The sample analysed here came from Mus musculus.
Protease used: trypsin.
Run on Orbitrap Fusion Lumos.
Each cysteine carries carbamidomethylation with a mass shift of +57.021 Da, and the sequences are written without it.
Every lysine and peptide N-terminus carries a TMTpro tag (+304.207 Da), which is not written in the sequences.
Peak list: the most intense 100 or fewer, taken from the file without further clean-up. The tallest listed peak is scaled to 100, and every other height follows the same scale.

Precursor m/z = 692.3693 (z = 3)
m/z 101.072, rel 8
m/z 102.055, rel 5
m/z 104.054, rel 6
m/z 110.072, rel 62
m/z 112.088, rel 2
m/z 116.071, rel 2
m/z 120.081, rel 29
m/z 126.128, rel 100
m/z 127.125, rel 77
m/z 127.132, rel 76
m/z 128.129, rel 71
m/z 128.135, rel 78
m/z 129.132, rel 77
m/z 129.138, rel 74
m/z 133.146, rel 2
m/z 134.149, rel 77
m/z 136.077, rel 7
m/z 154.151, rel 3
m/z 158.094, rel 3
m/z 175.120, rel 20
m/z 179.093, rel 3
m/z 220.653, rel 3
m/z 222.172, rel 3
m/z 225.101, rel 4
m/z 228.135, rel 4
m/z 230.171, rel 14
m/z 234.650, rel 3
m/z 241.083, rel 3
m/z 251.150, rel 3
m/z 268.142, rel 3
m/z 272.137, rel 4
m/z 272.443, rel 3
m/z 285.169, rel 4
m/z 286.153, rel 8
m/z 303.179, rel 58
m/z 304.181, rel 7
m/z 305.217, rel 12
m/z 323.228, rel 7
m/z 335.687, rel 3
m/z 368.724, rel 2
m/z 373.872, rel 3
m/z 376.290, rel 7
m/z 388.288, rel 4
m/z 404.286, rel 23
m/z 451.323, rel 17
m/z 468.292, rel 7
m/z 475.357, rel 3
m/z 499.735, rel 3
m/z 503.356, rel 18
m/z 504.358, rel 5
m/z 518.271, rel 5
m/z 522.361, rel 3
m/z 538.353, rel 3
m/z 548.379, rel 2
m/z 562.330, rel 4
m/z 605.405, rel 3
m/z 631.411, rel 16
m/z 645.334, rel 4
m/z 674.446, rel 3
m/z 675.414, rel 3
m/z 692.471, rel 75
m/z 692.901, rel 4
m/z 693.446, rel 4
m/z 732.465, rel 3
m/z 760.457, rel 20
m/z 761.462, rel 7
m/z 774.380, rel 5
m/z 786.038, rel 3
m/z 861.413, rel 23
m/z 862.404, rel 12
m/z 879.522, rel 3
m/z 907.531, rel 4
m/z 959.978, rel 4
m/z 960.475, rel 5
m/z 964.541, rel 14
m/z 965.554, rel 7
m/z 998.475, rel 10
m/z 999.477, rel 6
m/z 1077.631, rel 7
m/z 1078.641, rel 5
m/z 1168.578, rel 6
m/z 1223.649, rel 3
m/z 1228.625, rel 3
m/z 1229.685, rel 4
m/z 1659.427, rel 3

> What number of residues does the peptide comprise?
Its length is 15 residues.

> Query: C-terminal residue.
The residue is arginine (R).

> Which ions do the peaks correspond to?
126.128: tag reporter, 128.135: tag reporter, 134.149: tag reporter, 129.132: tag reporter, 127.125: tag reporter, 127.132: tag reporter, 129.138: tag reporter, 128.129: tag reporter, 110.072: immonium H, 303.179: y_2, 120.081: immonium F, 861.413: y_7, 404.286: b_1, 760.457: b_4, 175.120: y_1, 503.356: b_2, 631.411: b_3, 964.541: b_6, 305.217: intact tag, 998.475: y_8, 101.072: immonium Q, 286.153: y_2-NH3, 761.462: b_4 isotope, 1077.631: b_7, 376.290: a_1, 304.181: y_2 isotope, 999.477: y_8 isotope, 1168.578: y_10, 1078.641: b_7 isotope, 774.380: y_6, 102.055: immonium E, 504.358: b_2 isotope, 907.531: b_5, 645.334: y_5, 285.169: y_2-H2O, 228.135: int. VQ, 225.101: int. HS, 251.150: int. LH, 732.465: a_4, 158.094: y_1-NH3, 499.735: y_8²⁺, 475.357: a_2, 112.088: immonium R-NH3, 133.146: tag reporter

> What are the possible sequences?
VVQEFGLHSENLDQR (prob. 99%)

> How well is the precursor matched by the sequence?
The calculated m/z equals 692.3662; accordingly, the error equals +4.5 ppm.

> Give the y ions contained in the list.
y1, y2, y5, y6, y7, y8 and y10.

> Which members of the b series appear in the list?
b1, b2, b3, b4, b5, b6 and b7.